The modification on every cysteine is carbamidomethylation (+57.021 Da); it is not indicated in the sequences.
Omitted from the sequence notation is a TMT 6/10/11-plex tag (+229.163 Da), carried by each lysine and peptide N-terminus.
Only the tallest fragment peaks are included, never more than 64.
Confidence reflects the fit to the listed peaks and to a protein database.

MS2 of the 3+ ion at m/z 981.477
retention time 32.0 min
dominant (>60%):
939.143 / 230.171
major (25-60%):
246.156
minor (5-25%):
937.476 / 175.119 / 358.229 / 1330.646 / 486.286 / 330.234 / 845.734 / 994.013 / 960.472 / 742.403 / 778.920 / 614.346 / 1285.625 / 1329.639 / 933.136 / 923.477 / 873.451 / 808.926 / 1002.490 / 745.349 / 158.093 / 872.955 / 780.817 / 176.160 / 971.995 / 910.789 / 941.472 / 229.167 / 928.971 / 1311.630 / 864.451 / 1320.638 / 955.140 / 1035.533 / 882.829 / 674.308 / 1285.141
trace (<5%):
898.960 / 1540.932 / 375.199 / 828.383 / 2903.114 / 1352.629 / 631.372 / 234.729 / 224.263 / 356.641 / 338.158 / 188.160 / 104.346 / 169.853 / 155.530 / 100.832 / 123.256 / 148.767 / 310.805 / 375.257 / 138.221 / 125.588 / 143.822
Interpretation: QQQQMEQEKQELM[Oxidation]ASM[Oxidation]EEAR
Certainty: confident
Formula: C113[13C]8H202N32[15N]2O44S3
Intensity explained: 48%
Neutral mass: 2941.409 Da
Order taken from the database: Q7-K9, M13-E17
Assigned peaks:
175.12	y1
246.16	y2
375.20	y3
358.23	b1
486.29	b2
614.35	b3
742.40	b4
873.45	b5
1002.49	b6
808.93	b9^2
872.96	b10^2
937.48	b11^2
994.01	b12^2
158.09	y1-NH3
674.31	y6-CH4SO
745.35	y7-CH4SO
864.45	b10-NH3^2
928.97	b11-NH3^2
330.23	a1
230.17	tag ion

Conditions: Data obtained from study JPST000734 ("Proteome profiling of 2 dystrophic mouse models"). The sample analysed here came from Mus musculus. Sample conditions: strain: C57BL/6 background; material: tibialis anterior muscle; health: mixed: healthy and Duchenne muscular dystrophy models; time: 80 weeks of age; multiplexed genotypes: wild type, mdx, mdx52 (3 mice each); fraction: IEF fraction 40. Protein digestion was performed with trypsin. Fragmentation: HCD; instrument: Q Exactive.